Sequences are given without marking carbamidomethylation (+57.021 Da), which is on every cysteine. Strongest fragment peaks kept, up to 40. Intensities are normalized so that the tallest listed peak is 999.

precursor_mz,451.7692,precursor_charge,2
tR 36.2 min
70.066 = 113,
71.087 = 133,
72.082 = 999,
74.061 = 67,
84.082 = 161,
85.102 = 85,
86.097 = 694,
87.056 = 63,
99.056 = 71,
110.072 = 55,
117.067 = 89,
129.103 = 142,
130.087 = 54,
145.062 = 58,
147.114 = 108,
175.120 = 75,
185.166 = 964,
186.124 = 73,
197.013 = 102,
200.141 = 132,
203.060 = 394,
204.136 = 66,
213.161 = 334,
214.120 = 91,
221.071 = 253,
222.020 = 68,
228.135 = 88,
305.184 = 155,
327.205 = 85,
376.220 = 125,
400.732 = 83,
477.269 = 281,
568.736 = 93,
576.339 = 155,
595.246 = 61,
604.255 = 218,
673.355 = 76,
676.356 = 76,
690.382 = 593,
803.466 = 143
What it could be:
  VLNVTATGK - 99%
Modified residues: none | Molecular formula: C39H71N11O13 | Error: +0.6 ppm | Bond coverage: 8 of 8 | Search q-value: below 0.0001
Assignments:
70.066 = 113 [?],
71.087 = 133 [?],
72.082 = 999 [imm. V],
74.061 = 67 [imm. T],
84.082 = 161 [imm. K-NH3],
85.102 = 85 [?],
86.097 = 694 [imm. L/I],
87.056 = 63 [imm. N],
99.056 = 71 [?],
110.072 = 55 [?],
117.067 = 89 [?],
129.103 = 142 [y1-H2O],
130.087 = 54 [y1-NH3],
145.062 = 58 [?],
147.114 = 108 [y1],
175.120 = 75 [?],
185.166 = 964 [a2],
186.124 = 73 [y2-H2O],
197.013 = 102 [?],
200.141 = 132 [int(LN-CO)],
203.060 = 394 [?],
204.136 = 66 [y2],
213.161 = 334 [b2],
214.120 = 91 [int(NV)],
221.071 = 253 [?],
222.020 = 68 [?],
228.135 = 88 [int(LN)],
305.184 = 155 [y3],
327.205 = 85 [b3],
376.220 = 125 [y4],
400.732 = 83 [?],
477.269 = 281 [y5],
568.736 = 93 [?],
576.339 = 155 [y6],
595.246 = 61 [?],
604.255 = 218 [?],
673.355 = 76 [y7-NH3],
676.356 = 76 [?],
690.382 = 593 [y7],
803.466 = 143 [y8]

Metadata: Enzymatic digestion was performed using trypsin. Note that the instrument was Q Exactive.